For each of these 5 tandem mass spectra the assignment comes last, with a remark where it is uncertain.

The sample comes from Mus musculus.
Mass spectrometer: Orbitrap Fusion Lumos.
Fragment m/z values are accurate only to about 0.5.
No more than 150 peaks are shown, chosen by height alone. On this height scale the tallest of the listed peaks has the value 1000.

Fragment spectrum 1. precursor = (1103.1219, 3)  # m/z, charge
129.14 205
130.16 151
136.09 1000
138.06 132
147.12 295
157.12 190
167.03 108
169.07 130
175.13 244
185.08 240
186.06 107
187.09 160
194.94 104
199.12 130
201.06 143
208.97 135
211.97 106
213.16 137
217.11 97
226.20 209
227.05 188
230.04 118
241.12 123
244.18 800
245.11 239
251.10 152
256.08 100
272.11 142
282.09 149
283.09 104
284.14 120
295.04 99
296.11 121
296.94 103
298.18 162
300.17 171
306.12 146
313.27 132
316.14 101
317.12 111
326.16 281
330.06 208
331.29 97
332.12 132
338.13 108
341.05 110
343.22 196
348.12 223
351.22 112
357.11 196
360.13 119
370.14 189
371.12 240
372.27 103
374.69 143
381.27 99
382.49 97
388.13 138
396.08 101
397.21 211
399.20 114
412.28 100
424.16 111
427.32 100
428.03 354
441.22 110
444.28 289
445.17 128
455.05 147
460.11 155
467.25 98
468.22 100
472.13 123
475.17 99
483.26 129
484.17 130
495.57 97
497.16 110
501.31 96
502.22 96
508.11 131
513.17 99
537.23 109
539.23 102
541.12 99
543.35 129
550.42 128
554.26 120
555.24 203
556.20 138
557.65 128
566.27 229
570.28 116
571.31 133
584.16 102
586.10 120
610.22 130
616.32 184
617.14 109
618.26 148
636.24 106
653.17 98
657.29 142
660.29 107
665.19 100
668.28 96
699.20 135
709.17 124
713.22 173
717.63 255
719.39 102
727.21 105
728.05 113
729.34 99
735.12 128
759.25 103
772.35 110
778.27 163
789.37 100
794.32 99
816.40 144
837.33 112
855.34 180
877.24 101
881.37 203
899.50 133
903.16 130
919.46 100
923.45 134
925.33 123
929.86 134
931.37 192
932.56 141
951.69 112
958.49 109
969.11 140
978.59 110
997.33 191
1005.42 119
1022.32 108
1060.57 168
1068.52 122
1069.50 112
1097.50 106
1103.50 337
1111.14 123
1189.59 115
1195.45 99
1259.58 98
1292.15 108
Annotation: no ion series assigned
Sequence: not identified

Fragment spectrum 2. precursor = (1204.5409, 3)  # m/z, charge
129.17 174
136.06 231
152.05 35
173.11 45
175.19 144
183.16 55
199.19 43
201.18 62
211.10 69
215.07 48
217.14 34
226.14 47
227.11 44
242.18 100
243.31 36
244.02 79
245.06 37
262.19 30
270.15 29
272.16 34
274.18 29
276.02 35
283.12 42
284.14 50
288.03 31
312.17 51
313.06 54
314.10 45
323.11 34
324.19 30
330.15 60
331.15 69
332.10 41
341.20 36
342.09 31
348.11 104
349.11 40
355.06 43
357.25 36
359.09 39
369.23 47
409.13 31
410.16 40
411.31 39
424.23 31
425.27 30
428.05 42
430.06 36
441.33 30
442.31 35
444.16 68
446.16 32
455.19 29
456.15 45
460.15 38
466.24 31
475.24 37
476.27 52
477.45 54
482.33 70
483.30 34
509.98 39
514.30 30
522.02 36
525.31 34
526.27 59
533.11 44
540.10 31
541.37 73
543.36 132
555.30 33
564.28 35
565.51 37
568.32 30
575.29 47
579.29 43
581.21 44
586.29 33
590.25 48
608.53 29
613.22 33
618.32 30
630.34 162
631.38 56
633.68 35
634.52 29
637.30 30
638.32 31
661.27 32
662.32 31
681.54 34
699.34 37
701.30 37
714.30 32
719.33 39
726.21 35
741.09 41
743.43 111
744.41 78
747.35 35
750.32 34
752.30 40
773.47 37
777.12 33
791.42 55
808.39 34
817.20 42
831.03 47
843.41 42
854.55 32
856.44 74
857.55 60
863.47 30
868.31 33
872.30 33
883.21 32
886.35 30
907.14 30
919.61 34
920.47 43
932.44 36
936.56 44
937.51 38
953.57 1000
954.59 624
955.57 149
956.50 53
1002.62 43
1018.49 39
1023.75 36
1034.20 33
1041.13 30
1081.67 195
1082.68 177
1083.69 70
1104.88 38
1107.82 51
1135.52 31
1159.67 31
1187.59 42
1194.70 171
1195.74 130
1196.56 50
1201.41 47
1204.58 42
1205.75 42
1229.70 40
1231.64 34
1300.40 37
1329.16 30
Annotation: imm Y (136.06); a2 (173.11); y1 (175.19); b2 (201.18); b3 (330.15); b4 (444.16); y5 (543.36); y6 (630.34); y6 isotope (631.38); y7 (743.43); y8 (856.44); y9 (953.57); y9 isotope (954.59); y10 (1081.67); y11 (1194.70); y11 isotope (1195.74)
Sequence: ISENYS[Phospho]DKS[Phospho]DVENADESSSSILKPLISPAAER, speculative / ISENYSDKS[Phospho]DVENADESS[Phospho]SSILKPLISPAAER, speculative / ISENYSDKS[Phospho]DVENADES[Phospho]SSSILKPLISPAAER, speculative / ISENYS[Phospho]DKSDVENADESS[Phospho]SSILKPLISPAAER, speculative
Too few site-determining ions to place the modification firmly.

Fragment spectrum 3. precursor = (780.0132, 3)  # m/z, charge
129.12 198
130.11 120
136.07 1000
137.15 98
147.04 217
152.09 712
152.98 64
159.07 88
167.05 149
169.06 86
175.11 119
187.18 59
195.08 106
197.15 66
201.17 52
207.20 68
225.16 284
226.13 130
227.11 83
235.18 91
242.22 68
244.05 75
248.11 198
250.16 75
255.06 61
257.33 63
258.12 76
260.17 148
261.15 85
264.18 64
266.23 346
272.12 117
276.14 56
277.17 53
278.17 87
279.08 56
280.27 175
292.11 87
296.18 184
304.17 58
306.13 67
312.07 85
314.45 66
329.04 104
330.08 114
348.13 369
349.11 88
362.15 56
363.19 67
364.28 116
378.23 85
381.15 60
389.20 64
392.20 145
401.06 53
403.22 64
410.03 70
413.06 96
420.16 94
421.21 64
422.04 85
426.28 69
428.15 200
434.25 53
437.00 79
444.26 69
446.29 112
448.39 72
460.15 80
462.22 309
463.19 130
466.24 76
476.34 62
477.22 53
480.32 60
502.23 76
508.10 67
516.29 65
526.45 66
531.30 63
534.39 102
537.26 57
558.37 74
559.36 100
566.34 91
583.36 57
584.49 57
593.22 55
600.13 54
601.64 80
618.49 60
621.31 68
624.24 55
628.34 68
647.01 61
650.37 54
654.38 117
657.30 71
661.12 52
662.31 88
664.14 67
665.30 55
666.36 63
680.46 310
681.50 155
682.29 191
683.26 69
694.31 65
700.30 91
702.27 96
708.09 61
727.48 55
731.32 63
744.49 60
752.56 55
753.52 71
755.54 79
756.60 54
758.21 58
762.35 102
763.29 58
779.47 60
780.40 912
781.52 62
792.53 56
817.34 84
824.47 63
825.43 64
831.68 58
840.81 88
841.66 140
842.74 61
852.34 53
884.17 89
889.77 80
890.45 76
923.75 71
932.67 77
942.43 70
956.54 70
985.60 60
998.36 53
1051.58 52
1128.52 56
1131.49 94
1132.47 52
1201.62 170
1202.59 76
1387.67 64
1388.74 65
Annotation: y1-H2O (129.12); y1 (147.04); b2 (225.16); y2-H2O (242.22); y2 (260.17); b3-H2O (278.17); b6-H3PO4++ (280.27); b3 (296.18); b7-H3PO4++ or b6++ (329.04); b9-H3PO4++ (422.04); y4 (446.29); b5-H3PO4 (462.22); b5-H3PO4 isotope (463.19); b6-H3PO4 (559.36); y5-NH3 (566.34); y11++ (650.37); b6 (657.30); y6 (680.46); y6 isotope (681.50); y15++ (841.66); y11-H3PO4 (1201.62); y11-H3PO4 isotope (1202.59)
Sequence: HSAPS[Phospho]PPVSVGS[Phospho]EEHPHSVLK, good / HSAPS[Phospho]PPVS[Phospho]VGSEEHPHSVLK, speculative
Too few site-determining ions to place the modification firmly.
From protein: Purine-rich element-binding protein gamma (Purg, Q8R4E6)
Residues: 155-175

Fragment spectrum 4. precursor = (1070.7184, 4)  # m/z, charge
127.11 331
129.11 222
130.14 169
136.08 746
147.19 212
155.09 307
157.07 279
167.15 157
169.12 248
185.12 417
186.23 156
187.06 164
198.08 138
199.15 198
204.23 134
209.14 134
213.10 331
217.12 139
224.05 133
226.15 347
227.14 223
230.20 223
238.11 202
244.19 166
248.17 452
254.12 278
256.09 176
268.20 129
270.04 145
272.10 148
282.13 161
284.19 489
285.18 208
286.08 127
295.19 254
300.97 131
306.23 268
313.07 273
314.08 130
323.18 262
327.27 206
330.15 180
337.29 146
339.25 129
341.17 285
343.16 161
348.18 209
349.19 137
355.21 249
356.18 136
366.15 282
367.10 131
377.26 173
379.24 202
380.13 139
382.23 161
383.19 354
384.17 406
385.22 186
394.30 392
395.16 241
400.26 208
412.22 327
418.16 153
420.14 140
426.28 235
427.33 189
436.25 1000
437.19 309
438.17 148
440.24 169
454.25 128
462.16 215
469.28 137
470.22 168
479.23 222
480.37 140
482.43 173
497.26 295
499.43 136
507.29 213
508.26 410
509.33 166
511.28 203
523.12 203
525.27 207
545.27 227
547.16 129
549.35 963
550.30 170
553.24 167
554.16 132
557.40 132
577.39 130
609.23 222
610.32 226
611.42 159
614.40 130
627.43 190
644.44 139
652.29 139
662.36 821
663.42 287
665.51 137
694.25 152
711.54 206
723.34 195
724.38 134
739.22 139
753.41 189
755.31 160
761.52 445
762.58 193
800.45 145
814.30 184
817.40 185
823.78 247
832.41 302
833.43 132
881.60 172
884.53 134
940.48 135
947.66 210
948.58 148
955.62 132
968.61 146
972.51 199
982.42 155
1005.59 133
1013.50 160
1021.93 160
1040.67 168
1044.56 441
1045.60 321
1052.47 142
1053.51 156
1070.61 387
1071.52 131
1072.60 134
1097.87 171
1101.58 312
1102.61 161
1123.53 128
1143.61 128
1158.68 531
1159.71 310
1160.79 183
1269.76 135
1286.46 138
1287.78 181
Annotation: no ion series assigned
Sequence: unassigned

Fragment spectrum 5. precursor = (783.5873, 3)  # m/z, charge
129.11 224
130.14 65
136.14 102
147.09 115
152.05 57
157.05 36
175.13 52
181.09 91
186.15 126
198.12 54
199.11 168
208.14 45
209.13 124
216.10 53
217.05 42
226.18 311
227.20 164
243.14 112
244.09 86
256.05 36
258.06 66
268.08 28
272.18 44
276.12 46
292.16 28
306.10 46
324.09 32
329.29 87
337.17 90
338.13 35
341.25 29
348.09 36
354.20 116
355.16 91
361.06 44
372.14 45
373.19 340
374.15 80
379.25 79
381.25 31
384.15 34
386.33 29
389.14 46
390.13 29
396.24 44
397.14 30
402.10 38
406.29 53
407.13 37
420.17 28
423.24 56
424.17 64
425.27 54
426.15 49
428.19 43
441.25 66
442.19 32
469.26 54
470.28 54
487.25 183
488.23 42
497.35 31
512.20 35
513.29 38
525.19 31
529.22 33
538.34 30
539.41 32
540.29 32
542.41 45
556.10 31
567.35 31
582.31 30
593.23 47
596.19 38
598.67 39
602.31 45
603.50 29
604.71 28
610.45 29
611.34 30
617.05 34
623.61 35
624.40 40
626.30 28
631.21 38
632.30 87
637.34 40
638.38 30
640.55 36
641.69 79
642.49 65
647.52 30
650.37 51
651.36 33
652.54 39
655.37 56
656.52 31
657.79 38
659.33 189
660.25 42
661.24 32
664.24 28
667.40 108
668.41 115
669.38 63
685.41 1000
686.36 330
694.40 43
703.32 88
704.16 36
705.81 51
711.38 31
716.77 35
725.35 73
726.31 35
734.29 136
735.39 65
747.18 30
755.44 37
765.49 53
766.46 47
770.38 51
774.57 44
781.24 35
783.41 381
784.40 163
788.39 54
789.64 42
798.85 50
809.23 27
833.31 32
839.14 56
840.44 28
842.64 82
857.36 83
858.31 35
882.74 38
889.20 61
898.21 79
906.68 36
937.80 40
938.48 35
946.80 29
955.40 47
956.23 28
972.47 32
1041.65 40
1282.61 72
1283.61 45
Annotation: y1-H2O (129.11); y1 (147.09); a2 (216.10); b2-H2O (226.18); y2 (276.12); b3 (372.14); y3 (373.19); y3 isotope (374.15); b4-H3PO4 (441.25); y4 (487.25); y4 isotope (488.23); y5 (602.31); y6 (659.33); y6 isotope (660.25); y7-H2O (770.38); y7 (788.39); y8-H3PO4 (857.36); y8-H3PO4 isotope (858.31); b16-H3PO4++ (882.74); y8 (955.40); y8 isotope (956.23); y9-H3PO4 (972.47)
Sequence: ENQS[Phospho]EGKGS[Phospho]DSDS[Phospho]EGDNPEK, tentative / ENQS[Phospho]EGKGSDS[Phospho]DS[Phospho]EGDNPEK, speculative / ENQS[Phospho]EGKGS[Phospho]DS[Phospho]DSEGDNPEK, speculative / ENQSEGKGS[Phospho]DS[Phospho]DS[Phospho]EGDNPEK, speculative
Too few site-determining ions to place the modification firmly.
From protein: Vacuolar protein sorting-associated protein 4A (Vps4a, Q8VEJ9)
Residues: 87-106